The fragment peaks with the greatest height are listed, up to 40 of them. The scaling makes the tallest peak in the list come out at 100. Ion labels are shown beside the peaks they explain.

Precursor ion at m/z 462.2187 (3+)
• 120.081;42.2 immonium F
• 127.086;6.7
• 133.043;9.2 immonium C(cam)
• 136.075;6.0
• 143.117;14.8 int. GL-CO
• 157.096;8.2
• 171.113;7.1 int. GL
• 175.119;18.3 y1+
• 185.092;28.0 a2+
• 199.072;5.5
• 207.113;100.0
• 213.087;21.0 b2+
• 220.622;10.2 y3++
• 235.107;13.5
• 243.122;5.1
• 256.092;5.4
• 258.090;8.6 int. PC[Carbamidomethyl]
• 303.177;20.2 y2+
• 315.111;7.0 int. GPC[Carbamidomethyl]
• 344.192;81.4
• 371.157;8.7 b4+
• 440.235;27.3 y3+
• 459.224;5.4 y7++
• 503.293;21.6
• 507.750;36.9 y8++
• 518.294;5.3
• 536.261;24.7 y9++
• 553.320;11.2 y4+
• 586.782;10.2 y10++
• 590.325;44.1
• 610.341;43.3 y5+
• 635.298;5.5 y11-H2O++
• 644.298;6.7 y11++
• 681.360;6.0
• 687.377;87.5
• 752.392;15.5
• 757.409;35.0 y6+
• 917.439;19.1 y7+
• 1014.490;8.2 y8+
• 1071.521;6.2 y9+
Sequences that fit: {"PDTGPC[Carbamidomethyl]FGLHQR": 0.99}
Modifications: carbamidomethylation on C6; Chemical formula: C59H89N19O18S; Calculated monoisotopic mass: 1383.6354 Da; Error: -0.8 ppm; Bond coverage: 11 of 11; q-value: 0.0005; Protein match: Protein AMBP (LOC127370529, A0A8P4GKL5); Species: Dicentrarchus labrax; Observed mass: 1383.634 Da; Cleavage: one end was not made by the enzyme

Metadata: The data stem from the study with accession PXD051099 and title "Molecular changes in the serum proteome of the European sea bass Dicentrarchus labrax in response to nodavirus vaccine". Organism: Dicentrarchus labrax. The digest was prepared with trypsin. Which instrument? Orbitrap Exploris 480.